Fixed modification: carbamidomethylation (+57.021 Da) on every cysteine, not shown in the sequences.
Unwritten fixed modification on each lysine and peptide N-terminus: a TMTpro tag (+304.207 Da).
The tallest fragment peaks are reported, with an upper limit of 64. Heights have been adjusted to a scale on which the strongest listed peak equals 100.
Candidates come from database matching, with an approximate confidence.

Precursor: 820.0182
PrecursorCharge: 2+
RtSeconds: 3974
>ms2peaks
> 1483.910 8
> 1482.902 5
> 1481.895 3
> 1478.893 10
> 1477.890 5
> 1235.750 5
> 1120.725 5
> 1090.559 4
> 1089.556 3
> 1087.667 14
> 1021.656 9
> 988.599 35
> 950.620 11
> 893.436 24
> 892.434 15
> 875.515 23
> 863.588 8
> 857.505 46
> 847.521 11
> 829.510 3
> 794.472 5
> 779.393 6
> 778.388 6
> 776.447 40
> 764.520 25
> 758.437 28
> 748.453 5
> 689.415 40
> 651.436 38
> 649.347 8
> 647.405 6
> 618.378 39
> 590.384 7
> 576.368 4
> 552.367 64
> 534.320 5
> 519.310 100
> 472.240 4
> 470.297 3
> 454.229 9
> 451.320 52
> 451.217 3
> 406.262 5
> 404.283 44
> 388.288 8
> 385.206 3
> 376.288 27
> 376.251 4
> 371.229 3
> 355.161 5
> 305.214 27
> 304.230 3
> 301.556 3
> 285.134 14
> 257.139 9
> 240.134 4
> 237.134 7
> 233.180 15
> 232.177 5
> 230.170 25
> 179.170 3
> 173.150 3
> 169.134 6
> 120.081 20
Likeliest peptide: VDVASVIVTK
Assignment confidence: very high
Mods: only the fixed ones
Calculated monoisotopic mass: 1638.0213 Da
Share of listed intensity explained: 71%
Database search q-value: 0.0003
Precursor neutral mass: 1638.022 Da
Order taken from the database: none
Peaks accounted for: 305.214 intact tag; 371.229 internal-ASVI; 376.288 a1; 404.283 b1; 451.320 y1; 519.310 b2; 552.367 y2; 590.384 a3; 618.378 b3; 651.436 y3; 689.415 b4; 748.453 a5; 758.437 b5-H2O; 764.520 y4; 776.447 b5; 847.521 a6; 857.505 b6-H2O; 863.588 y5; 875.515 b6; 950.620 y6; 988.599 b7; 1021.656 y7; 1087.667 b8; 1120.725 y8; 1235.750 y9

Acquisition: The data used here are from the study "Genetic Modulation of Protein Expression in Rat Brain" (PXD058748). Biological source: Rattus norvegicus. Recorded for this sample: material: whole brain. Proteins were cut into peptides with trypsin. The measurements used Orbitrap Fusion as the mass spectrometer and HCD for fragmentation.